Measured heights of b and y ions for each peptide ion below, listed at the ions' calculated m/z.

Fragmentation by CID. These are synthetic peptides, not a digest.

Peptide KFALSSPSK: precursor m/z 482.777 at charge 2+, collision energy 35
147.1128 2 y1+
234.1448 1 y2+
253.1345 1 y5++
274.1656 1 b5++
276.1707 7 b2+
309.6765 1 y6++
317.6816 1 b6++
331.1976 7 y3+
347.2078 3 b3+
409.7240 1 b8++
418.2296 7 y4+
460.2918 7 b4+
505.2617 14 y5+
547.3239 3 b5+
618.3457 13 y6+
634.3559 4 b6+
689.3828 55 y7+
731.4086 1 b7+
818.4407 11 b8+
836.4512 100 y8+

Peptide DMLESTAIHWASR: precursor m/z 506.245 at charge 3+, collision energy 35
167.0977 1 y3++
175.1190 1 y1+
247.0747 23 b2+
260.1373 1 y4++
262.1510 2 y2+
328.6668 3 y5++
333.1881 1 y3+
360.1588 12 b3+
385.2088 3 y6++
420.7274 7 y7++
471.2512 9 y8++
489.2014 10 b4+
514.7672 28 y9++
519.2674 2 y4+
576.2334 1 b5+
579.2885 54 y10++
592.7739 1 b10++
628.2924 3 b11++
635.8306 100 y11++
656.3263 3 y5+
671.8085 1 b12++
677.2811 1 b6+
701.3508 1 y12++
748.3182 1 b7+
769.4104 1 y6+
840.4475 1 y7+
861.4022 1 b8+
941.4952 1 y8+
998.4612 1 b9+
1028.5272 1 y9+
1255.5776 1 b11+

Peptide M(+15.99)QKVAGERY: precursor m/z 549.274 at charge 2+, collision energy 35
182.0812 1 y1+
252.1360 1 b4++
276.1013 22 b2+
316.1653 1 b6++
338.1823 17 y2+
347.6796 2 y6++
380.6866 1 b7++
404.1962 16 b3+
411.7271 19 y7++
458.7371 23 b8++
475.7563 8 y8++
503.2646 38 b4+
524.2463 37 y4+
574.3018 9 b5+
595.2834 100 y5+
631.3232 1 b6+
694.3519 100 y6+
760.3658 7 b7+
822.4468 49 y7+
916.4669 1 b8+
950.5054 2 y8+

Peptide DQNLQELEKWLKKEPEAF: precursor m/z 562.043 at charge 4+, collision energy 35
166.0863 13 y1+
237.1234 5 y2+
244.0928 27 b2+
283.4886 1 y7+++
321.1833 1 y8+++
358.1357 7 b3+
360.6818 1 y6++
366.1660 2 y3+
383.2097 1 y9+++
424.7292 2 y7++
463.2187 8 y4+
468.9222 14 y11+++
471.2198 14 b4+
481.2713 3 y8++
506.6169 26 y12+++
549.6311 100 y13+++
549.7749 100 b9++
551.9702 3 b13+++
574.3110 4 y9++
599.2784 3 b5+
638.3585 8 y10++
642.8146 3 b10++
670.3495 11 b16+++
699.3566 14 b11++
702.8797 12 y11++
720.3563 12 y6+
728.3210 7 b6+
759.4218 27 y12++
763.4041 1 b12++
823.9431 24 y13++
827.4516 1 b13++
841.4050 1 b7+
848.4512 3 y7+
887.9724 14 y14++
940.4993 5 b15++
961.5353 1 y8+
970.4476 1 b8+
1040.5391 1 b17++
1065.5652 1 y17++
1098.5426 1 b9+
1147.6146 1 y9+
1275.7096 1 y10+
1284.6219 1 b10+
1397.7059 1 b11+

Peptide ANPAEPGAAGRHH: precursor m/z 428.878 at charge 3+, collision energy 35
147.0715 1 y2++
156.0768 3 y1+
186.0873 100 b2+
225.1220 1 y3++
253.6328 1 y4++
283.1401 3 b3+
289.1513 1 y5++
293.1357 1 y2+
324.6699 1 y6++
353.1806 1 y7++
354.1772 4 b4+
401.7070 74 y8++
449.2368 1 y3+
466.2283 42 y9++
483.2198 3 b5+
501.7468 46 y10++
506.2582 2 y4+
565.2785 2 b12++
577.2953 1 y5+
580.2725 1 b6+
607.2947 1 y12++
637.2940 1 b7+
648.3325 1 y6+
705.3539 1 y7+
708.3311 1 b8+
802.4067 2 y8+
931.4493 1 y9+

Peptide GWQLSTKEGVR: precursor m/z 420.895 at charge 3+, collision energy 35
166.1080 1 y3++
175.1190 2 y1+
244.1080 34 b2+
274.1874 2 y2+
331.2088 4 y3+
345.2007 3 y6++
372.1666 6 b3+
388.7167 13 y7++
401.2163 19 b7++
445.2587 37 y8++
460.2514 8 y4+
465.7376 4 b8++
485.2507 4 b4+
494.2484 1 b9++
509.2880 100 y9++
543.7825 1 b10++
572.2827 1 b5+
588.3464 1 y5+
602.3276 3 y10++
673.3304 1 b6+
689.3940 1 y6+
776.4261 1 y7+
801.4254 1 b7+

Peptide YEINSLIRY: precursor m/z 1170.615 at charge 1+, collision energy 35
338.1823 1 y2+
406.1973 3 b3+
451.2664 1 y3+
520.2402 1 b4+
564.3504 2 y4+
607.2722 3 b5+
651.3824 4 y5+
720.3563 3 b6+
765.4254 2 y6+
833.4404 2 b7+
878.5094 74 y7+
989.5414 24 b8+
1007.5520 100 y8+